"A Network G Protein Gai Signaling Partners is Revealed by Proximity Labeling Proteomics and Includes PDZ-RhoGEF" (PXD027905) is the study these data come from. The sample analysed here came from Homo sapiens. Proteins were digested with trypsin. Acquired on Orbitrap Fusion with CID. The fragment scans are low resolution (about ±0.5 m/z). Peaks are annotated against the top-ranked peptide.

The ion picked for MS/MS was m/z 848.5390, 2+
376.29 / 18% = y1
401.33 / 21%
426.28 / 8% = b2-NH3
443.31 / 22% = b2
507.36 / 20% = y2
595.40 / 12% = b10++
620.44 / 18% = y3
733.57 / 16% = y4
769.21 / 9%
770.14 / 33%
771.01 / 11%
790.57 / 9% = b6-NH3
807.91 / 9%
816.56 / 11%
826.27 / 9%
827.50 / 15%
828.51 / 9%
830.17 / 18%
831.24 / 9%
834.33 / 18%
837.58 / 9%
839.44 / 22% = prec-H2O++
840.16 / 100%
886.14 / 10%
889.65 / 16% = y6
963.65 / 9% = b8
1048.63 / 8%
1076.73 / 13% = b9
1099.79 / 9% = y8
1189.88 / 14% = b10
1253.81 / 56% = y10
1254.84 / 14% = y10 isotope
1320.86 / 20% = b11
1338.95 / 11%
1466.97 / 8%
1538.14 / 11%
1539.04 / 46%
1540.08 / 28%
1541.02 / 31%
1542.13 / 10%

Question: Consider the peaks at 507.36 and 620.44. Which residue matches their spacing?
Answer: Delta = 113.08; match: leucine or isoleucine (L/I) (residue mass 113.08).

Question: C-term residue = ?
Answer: Lysine, written K.

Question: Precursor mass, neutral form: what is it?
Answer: Result 1695.063 Da; calc: (m/z − 1.00728) × 2.

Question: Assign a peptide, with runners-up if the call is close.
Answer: [TMT6plex]-GRPGPIGVLLMK[TMT6plex]
Confidence: high, 99%
Other possibilities: none in contention

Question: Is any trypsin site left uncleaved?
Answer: Zero missed sites.

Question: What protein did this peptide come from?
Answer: Tight junction protein 2 (TJP2, Q9UDY2), residues 301 to 312.

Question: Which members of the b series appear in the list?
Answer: b2, b8, b9, b10 and b11.

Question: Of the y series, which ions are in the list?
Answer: y1, y2, y3, y4, y6, y8 and y10.